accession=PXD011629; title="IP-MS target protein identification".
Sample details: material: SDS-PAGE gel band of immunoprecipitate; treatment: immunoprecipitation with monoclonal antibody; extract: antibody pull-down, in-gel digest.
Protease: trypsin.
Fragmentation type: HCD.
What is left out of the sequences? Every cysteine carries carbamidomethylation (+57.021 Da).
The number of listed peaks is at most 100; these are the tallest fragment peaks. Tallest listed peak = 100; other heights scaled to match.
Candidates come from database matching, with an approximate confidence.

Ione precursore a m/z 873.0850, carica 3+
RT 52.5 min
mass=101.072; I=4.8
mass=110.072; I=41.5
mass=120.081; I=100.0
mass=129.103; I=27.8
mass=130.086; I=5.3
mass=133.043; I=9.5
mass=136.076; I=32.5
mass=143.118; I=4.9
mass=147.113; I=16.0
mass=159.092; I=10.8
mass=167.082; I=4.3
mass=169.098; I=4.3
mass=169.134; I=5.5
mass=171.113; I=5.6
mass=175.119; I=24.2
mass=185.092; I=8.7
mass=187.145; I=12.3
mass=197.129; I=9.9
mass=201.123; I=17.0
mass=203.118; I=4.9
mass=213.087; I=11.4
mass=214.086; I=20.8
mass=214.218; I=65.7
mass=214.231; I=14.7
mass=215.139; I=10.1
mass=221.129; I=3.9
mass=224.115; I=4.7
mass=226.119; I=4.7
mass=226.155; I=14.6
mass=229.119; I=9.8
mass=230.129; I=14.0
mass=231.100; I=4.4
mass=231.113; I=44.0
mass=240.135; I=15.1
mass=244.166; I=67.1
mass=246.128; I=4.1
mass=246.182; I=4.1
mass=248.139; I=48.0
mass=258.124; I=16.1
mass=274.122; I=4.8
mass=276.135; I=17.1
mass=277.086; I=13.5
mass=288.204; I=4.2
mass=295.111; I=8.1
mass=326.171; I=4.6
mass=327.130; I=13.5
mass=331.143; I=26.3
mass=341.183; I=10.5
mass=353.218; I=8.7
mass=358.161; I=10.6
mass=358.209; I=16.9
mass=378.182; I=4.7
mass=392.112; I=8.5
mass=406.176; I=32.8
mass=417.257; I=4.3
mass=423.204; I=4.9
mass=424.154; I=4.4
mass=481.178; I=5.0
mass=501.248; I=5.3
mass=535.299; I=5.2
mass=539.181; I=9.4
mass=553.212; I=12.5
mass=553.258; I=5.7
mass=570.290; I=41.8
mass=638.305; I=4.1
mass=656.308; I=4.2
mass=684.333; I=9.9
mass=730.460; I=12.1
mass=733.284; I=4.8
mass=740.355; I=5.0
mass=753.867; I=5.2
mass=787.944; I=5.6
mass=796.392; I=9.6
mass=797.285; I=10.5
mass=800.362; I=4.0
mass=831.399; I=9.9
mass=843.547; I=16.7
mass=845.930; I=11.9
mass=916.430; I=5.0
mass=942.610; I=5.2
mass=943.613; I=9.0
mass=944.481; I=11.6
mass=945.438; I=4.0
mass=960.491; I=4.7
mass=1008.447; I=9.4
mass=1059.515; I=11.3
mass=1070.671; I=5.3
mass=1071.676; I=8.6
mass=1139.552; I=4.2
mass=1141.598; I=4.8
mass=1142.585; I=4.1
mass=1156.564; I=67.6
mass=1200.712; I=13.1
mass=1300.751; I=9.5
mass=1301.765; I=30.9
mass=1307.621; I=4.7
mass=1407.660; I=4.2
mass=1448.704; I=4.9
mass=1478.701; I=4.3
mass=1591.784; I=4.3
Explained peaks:
y1 +K: 147.113
y2 +P: 244.166
y3 +N: 358.209
y5 +PD: 570.290
y6 +N: 684.333
y7 +F: 831.399
y8 +I: 944.481
y9 +D: 1059.515
y10 +P: 1156.564
y12 +NH: 1407.660
y13 +A: 1478.701
y14 +L: 1591.784
y14(2+): 796.392
y15(2+) +V: 845.930
b2 +QF: 276.135
b3 +F: 423.204
b9: 1139.552
y1-H2O: 129.103
y1-NH3: 130.086
y2-H2O: 226.155
y3-NH3: 341.183
y5-NH3: 553.258
y11-H2O(2+): 638.305
b2-H2O: 258.124
b3-NH3: 406.176
b4-NH3: 553.212
b6-NH3: 797.285
b8-H2O: 1008.447
a1: 101.072
a2: 248.139
PD-CO internal: 185.092
DI-CO internal: 201.123
PD internal: 213.087
DI internal: 229.119
M[+15.9949]E internal: 277.086
FM[+15.9949] internal: 295.111
PDI internal: 326.171
NPD internal: 327.130
EDI internal: 358.161
M[+15.9949]ED internal: 392.112
FM[+15.9949]E internal: 424.154
FM[+15.9949]ED internal: 539.181
imm. H: 110.072
imm. F: 120.081
Candidate: QFFM[+15.9949]EDIVLANHPDIFNPDNPK (0.99)
Elemental formula: C119H173N29O36S
Monoisotopic mass: 2616.2319 Da
Precursor error: +0.5 ppm
Matched intensity: 57%
Cleavages seen: 15 of 21
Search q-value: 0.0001
Species: Homo sapiens
Measured neutral mass: 2616.233 Da
Stretches of unproven order: Q1-F2, M4-I7, N11-H12, P18-D19